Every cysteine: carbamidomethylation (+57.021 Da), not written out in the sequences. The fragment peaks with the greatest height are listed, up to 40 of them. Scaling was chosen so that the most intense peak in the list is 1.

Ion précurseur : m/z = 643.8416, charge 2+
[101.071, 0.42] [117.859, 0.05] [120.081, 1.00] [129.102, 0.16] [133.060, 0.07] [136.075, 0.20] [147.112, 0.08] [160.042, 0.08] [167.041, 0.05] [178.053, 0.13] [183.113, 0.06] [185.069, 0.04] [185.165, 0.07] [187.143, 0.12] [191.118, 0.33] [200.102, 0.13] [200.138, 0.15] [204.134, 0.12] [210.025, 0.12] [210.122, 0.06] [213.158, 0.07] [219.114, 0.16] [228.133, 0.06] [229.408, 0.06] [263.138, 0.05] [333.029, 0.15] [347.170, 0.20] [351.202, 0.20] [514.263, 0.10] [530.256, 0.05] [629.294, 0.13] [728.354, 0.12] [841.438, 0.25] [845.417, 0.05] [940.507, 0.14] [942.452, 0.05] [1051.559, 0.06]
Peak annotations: y1 at 147.112, y2 at 204.134, y3 at 351.202, y4 at 514.263, y5 at 629.294, y6 at 728.354, y7 at 841.438, y8 at 940.507, b2 at 219.114, b3 at 347.170, y1-H2O at 129.102, y9-NH3 at 1051.559, a2 at 191.118, int VL-CO at 185.165, int AQ at 200.102, int QV-CO at 200.138, int VL at 213.158, int QV at 228.133, imm. Q at 101.071, imm. F at 120.081, imm. Y at 136.075
Sequence: FAQVLVDYFGK, very high, 99%
Molecular formula: C63H91N13O16; Intensity explained: 77%; Bond coverage: 9 of 10; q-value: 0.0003

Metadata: enzyme=trypsin. Measured on Orbitrap Fusion. The software merged each recognised isotope cluster into one peak at charge 1.